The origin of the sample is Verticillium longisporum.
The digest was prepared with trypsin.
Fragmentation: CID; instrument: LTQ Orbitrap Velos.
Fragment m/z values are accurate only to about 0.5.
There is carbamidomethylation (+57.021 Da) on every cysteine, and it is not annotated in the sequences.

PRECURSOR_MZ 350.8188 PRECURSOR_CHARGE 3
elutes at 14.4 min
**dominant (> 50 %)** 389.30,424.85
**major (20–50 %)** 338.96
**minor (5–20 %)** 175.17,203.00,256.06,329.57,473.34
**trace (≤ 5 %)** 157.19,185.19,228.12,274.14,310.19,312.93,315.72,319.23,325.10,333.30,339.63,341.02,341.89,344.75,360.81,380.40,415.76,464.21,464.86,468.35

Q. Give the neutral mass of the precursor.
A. First m/z − 1.00728, then × 3: 1049.435 Da.

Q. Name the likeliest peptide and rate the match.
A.
1. DSAGTHCFR | near certain

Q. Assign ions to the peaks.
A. 424.85 is y7^2, 389.30 is y6^2, 256.06 is b3-H2O, 203.00 is b2, 360.81 is y5^2, 468.35 is y8^2, 464.21 is y3-H2O, 310.19 is y4^2

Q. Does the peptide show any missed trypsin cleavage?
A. Zero.

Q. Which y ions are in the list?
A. y4, y5, y6, y7 and y8.

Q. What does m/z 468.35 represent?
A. m/z 468.35 = y8^2; the last 8 residues (SAGTHCFR), charge 2+.